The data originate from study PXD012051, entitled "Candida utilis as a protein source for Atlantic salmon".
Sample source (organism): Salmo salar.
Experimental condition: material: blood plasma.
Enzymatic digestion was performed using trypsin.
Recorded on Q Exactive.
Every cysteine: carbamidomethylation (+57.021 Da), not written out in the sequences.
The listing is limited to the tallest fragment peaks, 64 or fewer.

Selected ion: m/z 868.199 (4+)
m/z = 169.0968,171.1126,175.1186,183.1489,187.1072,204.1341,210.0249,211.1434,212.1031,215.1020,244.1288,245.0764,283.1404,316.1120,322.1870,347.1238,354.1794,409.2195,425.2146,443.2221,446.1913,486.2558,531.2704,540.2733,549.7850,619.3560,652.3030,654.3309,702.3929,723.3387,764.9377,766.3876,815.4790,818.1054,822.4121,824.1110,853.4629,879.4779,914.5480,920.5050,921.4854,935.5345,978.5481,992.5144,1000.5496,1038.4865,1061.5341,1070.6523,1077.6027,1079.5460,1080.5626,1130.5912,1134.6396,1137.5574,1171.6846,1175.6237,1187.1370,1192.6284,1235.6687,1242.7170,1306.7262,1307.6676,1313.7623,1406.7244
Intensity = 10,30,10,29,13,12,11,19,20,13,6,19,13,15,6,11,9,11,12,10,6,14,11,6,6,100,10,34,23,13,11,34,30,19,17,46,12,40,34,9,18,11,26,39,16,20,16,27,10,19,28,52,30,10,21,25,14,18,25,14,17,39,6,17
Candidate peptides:
#1 VAVSEVAHQASLDVDEAGATAAAATGVVLM[+15.9949]PLSFR (99%)
Modifications: oxidation on M30 | Elemental formula: C150H245N41O51S | Calculated mass: 3468.7559 Da | Intensity explained: 66% | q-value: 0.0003 | Protein match: Thyroxine-binding globulin (LOC106580072, A0A1S3NL72) | Stretches of unproven order: V1-A2, V3-E5, V6-Q9, D15-A23, P31-L32
Fragment annotation:
ion	m/z
VS-H2O internal	169.10
b2	171.11
y1	175.12
PL-CO internal	183.15
VS internal	187.11
PL internal	211.14
DV internal	215.10
ATA internal	244.13
DE internal	245.08
DEA internal	316.11
y2	322.19
y3	409.22
b5	486.26
b11-H2O 2+	531.27
b11 2+	540.27
y5	619.36
b13 2+	654.33
y6-CH4SO	702.39
y6	766.39
y7-CH4SO	815.48
y7	879.48
y8-CH4SO	914.55
b9	921.49
y8	978.55
b10	992.51
b22-NH3 2+	1038.49
b11-H2O	1061.53
y9	1077.60
b11	1079.55
y10	1134.64
y11-CH4SO	1171.68
b12	1192.63
y11	1235.67
y12-CH4SO	1242.72
y12	1306.73
b13	1307.67
y13-CH4SO	1313.76
b14	1406.72